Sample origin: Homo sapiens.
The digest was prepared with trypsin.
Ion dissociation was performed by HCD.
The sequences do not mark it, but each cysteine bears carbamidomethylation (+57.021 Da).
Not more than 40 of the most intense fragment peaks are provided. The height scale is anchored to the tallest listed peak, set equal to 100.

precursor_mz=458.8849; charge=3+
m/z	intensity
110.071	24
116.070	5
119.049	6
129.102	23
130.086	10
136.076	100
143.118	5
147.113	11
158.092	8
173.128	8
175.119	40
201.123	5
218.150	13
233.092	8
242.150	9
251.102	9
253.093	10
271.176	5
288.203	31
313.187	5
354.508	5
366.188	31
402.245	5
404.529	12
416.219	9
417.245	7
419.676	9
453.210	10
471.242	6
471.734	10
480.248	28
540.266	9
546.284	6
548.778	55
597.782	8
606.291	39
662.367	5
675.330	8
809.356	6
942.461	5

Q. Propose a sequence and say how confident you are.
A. YDHQREQ[Deamidated]ELR
ID confidence: confident

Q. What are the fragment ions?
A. [(110.071, "imm H"), (136.076, "imm Y"), (158.092, "y1-NH3"), (175.119, "y1"), (251.102, "a2"), (253.093, "internal DH"), (271.176, "y2-NH3"), (288.203, "y2"), (366.188, "y8(3+)"), (404.529, "y9(3+)"), (416.219, "y6(2+)"), (417.245, "y3"), (453.210, "precursor-NH3(3+)"), (471.242, "y7-H2O(2+)"), (471.734, "y7-NH3(2+)"), (480.248, "y7(2+)"), (540.266, "y8-NH3(2+)"), (546.284, "y4"), (548.778, "y8(2+)"), (597.782, "y9-NH3(2+)"), (606.291, "y9(2+)"), (675.330, "y5"), (942.461, "y7-NH3")]